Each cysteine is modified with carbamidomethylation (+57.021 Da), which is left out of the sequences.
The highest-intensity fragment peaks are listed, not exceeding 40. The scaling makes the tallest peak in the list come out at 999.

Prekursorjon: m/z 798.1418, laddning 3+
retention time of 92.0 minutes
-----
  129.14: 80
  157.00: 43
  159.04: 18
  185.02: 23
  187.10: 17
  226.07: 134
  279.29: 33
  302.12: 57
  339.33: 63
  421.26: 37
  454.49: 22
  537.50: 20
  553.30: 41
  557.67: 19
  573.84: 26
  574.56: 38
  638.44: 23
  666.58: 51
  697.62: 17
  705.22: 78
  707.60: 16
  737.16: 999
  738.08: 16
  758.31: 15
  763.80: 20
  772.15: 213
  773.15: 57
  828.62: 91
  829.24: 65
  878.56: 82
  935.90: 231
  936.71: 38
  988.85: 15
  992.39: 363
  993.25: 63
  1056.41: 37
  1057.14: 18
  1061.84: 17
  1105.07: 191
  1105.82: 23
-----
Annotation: 279.29 y4²⁺; 772.15 y13²⁺; 828.62 y14²⁺ +L; 935.90 y16²⁺ +DV; 992.39 y17²⁺ +I; 1056.41 y18²⁺ +K; 1105.07 y19²⁺ +P; 185.02 b2 +AI; 638.44 b6; 737.16 y19³⁺ or b7
Putative peptide: AIPKIDVLPVQGINVYDILRR - 0.90
Chemical formula: C110H186N30O29
Precursor mass error: +1.4 ppm
Matched intensity: 65%
Bonds covered: 8 of 20
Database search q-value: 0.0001
From protein: Large ribosomal subunit protein uL4 (rplD, A9W4Q2)
Location: 168-188
Residues whose order the peaks leave open: A1-I2, P9-D17, I18-R21

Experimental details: The sample is from Methylorubrum extorquens PA1. Experimental condition: strain: PA1; material: bacterial cells. Digestion protease: trypsin. Mass spectrometer Orbitrap Fusion, fragmentation HCD. Low-resolution MS/MS; allow 0.5 m/z on fragment masses.